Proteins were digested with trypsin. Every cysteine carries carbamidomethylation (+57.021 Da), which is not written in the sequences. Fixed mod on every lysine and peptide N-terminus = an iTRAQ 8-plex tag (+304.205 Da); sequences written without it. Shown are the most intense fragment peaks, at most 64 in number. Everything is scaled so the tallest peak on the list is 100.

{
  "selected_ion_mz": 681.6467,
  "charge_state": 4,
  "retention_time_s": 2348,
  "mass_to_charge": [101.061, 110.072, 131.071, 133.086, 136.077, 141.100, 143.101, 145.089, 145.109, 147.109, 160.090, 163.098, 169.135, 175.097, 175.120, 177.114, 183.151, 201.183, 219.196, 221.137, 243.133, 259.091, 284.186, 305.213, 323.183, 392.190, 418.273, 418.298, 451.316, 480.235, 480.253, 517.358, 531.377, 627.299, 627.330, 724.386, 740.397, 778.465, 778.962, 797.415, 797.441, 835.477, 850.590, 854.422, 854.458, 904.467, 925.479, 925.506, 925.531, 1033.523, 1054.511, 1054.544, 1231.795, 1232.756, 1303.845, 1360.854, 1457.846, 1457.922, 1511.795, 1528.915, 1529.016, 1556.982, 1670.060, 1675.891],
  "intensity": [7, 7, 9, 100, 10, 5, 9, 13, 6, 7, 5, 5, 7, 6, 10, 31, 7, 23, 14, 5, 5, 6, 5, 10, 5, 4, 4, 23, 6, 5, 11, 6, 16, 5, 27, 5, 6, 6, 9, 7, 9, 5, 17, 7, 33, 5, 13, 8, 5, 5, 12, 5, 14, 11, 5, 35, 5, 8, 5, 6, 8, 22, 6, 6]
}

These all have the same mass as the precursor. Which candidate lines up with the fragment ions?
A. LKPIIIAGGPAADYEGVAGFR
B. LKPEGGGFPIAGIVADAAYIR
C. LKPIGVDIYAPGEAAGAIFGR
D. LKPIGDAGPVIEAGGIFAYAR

It's D: LKPIGDAGPVIEAGGIFAYAR.

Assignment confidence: confident
Peak assignments: 136.077 (Y immonium) | 175.120 (y1+) | 305.213 (cleaved tag) | 392.190 (y3-NH3+) | 418.298 (b1+) | 480.253 (y4+) | 627.330 (y5+) | 740.397 (y6+) | 797.441 (y7+) | 850.590 (b2+) | 854.458 (y8+) | 925.479 (y9+) | 1054.544 (y10+) | 1303.845 (b7+) | 1360.854 (b8+) | 1457.922 (b9+) | 1556.982 (b10+) | 1670.060 (b11+)